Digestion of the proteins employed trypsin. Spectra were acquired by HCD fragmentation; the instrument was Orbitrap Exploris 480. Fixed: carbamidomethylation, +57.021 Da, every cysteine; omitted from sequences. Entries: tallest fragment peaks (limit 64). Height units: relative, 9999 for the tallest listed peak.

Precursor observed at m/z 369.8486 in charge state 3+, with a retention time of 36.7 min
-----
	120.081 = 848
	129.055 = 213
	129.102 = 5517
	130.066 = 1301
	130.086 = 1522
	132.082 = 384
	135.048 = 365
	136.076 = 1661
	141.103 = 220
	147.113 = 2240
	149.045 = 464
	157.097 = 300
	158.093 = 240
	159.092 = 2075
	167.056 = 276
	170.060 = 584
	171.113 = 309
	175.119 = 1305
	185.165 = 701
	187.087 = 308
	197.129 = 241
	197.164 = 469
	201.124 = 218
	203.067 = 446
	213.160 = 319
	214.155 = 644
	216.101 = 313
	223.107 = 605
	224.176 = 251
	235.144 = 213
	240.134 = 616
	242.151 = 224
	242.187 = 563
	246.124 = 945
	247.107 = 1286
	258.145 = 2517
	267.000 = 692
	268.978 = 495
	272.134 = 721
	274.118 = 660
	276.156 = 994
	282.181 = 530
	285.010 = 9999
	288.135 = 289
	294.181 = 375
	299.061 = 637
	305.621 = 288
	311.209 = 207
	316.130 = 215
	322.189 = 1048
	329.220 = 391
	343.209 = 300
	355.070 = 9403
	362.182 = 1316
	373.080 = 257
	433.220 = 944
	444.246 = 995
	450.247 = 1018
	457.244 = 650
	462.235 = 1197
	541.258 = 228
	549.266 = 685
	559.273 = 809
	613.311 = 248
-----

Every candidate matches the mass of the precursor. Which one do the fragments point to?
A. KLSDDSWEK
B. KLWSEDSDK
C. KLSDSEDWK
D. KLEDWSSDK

Answer: A

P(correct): 99%
Ion assignments:
ion	m/z
y1-H2O	129.102
y2-NH3(2+)	130.066
y1-NH3	130.086
y1	147.113
Imm-W	159.092
y3-NH3(2+)	223.107
b2-H2O	224.176
b2	242.187
y2-H2O	258.145
y2	276.156
b3-H2O	311.209
b3	329.220
b4	444.246
y3	462.235
b5-H2O	541.258
y4	549.266
b5	559.273